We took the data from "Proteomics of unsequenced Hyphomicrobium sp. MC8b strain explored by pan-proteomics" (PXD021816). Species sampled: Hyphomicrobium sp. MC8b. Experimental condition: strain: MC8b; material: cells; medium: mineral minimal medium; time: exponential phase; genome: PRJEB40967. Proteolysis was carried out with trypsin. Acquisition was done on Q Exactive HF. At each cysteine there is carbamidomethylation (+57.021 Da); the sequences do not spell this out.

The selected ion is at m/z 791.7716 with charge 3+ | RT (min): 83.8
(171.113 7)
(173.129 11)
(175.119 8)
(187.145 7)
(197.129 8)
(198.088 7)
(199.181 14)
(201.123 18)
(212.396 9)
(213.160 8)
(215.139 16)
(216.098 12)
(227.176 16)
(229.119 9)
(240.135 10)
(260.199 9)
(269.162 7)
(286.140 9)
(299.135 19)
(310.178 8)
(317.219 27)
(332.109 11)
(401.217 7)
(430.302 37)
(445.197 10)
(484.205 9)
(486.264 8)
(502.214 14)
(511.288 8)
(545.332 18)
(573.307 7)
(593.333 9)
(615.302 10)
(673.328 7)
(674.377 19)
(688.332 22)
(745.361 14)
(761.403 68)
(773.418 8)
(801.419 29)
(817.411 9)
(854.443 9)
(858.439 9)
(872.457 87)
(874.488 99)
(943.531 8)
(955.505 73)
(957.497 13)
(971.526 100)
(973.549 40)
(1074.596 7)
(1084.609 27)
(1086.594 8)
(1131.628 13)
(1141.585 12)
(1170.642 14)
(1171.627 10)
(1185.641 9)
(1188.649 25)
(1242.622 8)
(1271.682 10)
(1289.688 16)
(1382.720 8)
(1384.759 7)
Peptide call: KAMLEDIAVLTGGTVISEDLGIK, confident, 99%
Modified residues: none
Molecular formula: C104H181N25O35S
Monoisotopic mass: 2372.2873 Da
Mass error: +2.4 ppm
Share of listed intensity explained: 75%
Bonds covered: 17 of 22
Order not shown by the fragments: K1-E5, I22-K23
Matched peaks:
171.113  int(AV)
173.129  int(TV-CO)
187.145  int(LT-CO)
197.129  int(LT-H2O)
198.088  int(TGG-H2O)
201.123  int(TV)
213.160  int(VL)
215.139  int(LT)
216.098  int(TGG)
229.119  int(DI)
260.199  y2
286.140  int(DLG)
317.219  y3
332.109  int(SED)
401.217  b7++
430.302  y4
445.197  int(ISED)
486.264  b9++
545.332  y5
573.307  b5
593.333  b11++
674.377  y6
688.332  b6
761.403  y7
801.419  b7
854.443  b8-H2O
872.457  b8
874.488  y8
943.531  a9
971.526  b9
973.549  y9
1074.596  y10
1084.609  b10
1131.628  y11
1170.642  y12-H2O
1171.627  y12-NH3
1185.641  b11
1188.649  y12
1271.682  y13-H2O
1289.688  y13
1382.720  b14-H2O
1384.759  y14-H2O